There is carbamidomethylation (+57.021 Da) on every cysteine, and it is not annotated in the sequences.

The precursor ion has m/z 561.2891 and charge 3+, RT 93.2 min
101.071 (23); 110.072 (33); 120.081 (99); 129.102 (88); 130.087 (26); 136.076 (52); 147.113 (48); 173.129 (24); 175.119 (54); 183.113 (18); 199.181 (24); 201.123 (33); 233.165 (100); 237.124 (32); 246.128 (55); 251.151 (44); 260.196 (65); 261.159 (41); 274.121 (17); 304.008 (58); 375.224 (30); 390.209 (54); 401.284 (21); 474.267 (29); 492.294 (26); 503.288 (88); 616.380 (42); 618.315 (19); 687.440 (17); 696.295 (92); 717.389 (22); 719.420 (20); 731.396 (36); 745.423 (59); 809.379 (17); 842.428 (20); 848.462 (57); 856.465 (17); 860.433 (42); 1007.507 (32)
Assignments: y1 at 175.119, y3 at 390.209, y4 at 503.288, y5 at 616.380, y6 at 745.423, b2 at 251.151, b6 at 696.295, b7 at 809.379, Imm-Q at 101.071, Imm-H at 110.072
Candidate peptides:
1. HLNTDDIQEILSQR, 0.99
Modifications: none
Theoretical neutral mass: 1680.8431 Da
Precursor error: +1.4 ppm
Intensity explained: 30%
Backbone bonds with an ion: 8 of 13
Measured neutral mass: 1680.845 Da

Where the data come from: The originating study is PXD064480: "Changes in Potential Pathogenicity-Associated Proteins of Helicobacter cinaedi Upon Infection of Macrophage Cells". Species: Helicobacter cinaedi CCUG 18818 = ATCC BAA-847. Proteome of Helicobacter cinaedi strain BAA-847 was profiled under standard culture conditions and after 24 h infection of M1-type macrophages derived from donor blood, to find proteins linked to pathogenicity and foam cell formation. Conditions of this sample: strain: ATCC BAA-847. Enzyme used for proteolysis: trypsin. What were the spectra measured on? Q Exactive HF.